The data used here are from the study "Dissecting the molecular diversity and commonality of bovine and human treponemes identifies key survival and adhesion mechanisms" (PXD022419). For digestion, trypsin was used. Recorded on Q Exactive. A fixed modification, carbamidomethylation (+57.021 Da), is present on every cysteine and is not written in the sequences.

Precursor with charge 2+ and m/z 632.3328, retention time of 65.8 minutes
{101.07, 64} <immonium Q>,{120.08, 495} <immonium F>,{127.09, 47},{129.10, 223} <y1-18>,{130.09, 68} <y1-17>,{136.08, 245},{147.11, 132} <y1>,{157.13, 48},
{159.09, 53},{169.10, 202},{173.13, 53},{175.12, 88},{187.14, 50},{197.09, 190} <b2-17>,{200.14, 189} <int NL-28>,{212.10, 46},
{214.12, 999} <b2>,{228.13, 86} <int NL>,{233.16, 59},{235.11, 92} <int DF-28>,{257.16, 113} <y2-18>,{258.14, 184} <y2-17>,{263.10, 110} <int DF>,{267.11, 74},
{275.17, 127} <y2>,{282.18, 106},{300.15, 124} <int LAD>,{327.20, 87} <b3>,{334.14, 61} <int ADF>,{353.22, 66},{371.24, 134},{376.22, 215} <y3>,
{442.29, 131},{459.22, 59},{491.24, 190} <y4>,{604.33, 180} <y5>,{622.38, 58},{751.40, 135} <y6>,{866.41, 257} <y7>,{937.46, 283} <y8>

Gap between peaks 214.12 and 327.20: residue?
Gap 113.08: leucine or isoleucine (L/I), residue mass 113.08.

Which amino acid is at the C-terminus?
It is lysine (K).

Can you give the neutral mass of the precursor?
The m/z less the proton mass (1.00728), all multiplied by 2, is 1262.651 Da.

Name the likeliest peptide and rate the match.
VNLADFLDTQK
Conf.: very strong, 99%
Runners-up: none

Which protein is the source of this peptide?
ABC transporter ATP-binding protein/permease (HMPREF9195_02273, A0AA87NPU2, Treponema medium), residues 444 to 454.